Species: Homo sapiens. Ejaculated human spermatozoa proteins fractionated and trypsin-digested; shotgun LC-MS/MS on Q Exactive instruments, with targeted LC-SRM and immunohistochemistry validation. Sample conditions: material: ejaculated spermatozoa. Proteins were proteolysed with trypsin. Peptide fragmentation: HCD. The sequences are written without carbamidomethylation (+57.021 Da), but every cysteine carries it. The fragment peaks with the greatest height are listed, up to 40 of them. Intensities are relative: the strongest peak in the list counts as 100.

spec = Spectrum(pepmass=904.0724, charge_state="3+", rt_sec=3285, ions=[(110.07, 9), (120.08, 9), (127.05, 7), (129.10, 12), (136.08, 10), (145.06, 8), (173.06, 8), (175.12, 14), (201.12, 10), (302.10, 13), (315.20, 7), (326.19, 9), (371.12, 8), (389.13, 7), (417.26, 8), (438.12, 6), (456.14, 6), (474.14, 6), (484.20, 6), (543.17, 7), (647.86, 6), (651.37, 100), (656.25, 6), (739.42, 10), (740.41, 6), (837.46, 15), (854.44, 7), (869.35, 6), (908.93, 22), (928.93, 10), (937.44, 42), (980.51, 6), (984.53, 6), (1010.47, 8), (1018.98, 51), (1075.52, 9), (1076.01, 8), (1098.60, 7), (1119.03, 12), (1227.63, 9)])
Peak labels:
- 175.12: y_1
- 417.26: y_3
- 651.37: y_5
- 326.19: y_5^2+
- 837.46: y_7
- 984.53: y_8
- 1227.63: y_10
- 908.93: y_15^2+
- 937.44: y_16^2+
- 1018.98: y_17^2+
- 1075.52: y_18^2+
- 1119.03: y_19^2+
- 173.06: b_2
- 474.14: b_5
- 928.93: y_16-NH3^2+
- 1010.47: y_17-NH3^2+
- 456.14: b_5-H2O
- 543.17: b_6-H2O
- 656.25: b_7-H2O
- 145.06: a_2
- 201.12: internal-SI
- 302.10: internal-N(deam)GE
- 389.13: internal-N(deam)GES
- 110.07: imm(H)
- 120.08: imm(F)
- 136.08: imm(Y)
Matches:
- GDN(deam)GESIYGPTFEDENFSVPHNKR (0.99)
Modified residues: deamidation on N3; Formula: C117H168N32O43; Intensity explained: 80%; Cleavages seen: 12 of 23; Source protein: Probable inactive peptidyl-prolyl cis-trans isomerase-like 6 (PPIL6, Q8IXY8); Residues: 217-240; Protein's organism: Homo sapiens; Stretches of unproven order: G1-D2, N3-E5, P10-D14, E15-N16, S18-V19, P20-H21, N22-K23